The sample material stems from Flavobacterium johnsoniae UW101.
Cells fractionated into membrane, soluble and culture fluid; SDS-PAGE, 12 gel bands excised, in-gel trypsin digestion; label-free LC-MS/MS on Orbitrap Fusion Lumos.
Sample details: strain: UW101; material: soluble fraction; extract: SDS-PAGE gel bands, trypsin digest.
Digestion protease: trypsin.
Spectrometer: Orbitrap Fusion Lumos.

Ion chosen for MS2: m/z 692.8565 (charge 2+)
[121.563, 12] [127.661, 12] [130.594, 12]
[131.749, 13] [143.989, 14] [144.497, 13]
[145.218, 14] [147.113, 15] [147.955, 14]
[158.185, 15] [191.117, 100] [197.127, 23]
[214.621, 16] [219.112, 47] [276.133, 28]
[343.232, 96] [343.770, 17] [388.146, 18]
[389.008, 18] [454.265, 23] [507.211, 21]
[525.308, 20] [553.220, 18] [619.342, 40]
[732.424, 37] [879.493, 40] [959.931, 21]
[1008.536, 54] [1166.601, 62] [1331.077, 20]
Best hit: FAGTEFLFEPVK
Conf.: 0.99
Not ruled out: -
PTMs: none; Theoretical neutral mass: 1383.7075 Da; Bonds covered: 8 of 11; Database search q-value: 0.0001; Neutral mass: 1383.698 Da; Order not shown by the fragments: F1-A2, F8-E9, P10-V11
Matched peaks: 147.113 (y1), 191.117 (a2), 197.127 (PV internal), 219.112 (b2), 276.133 (b3), 343.232 (y3), 454.265 (y4-H2O), 619.342 (y5), 732.424 (y6), 879.493 (y7), 1008.536 (y8), 1166.601 (y10)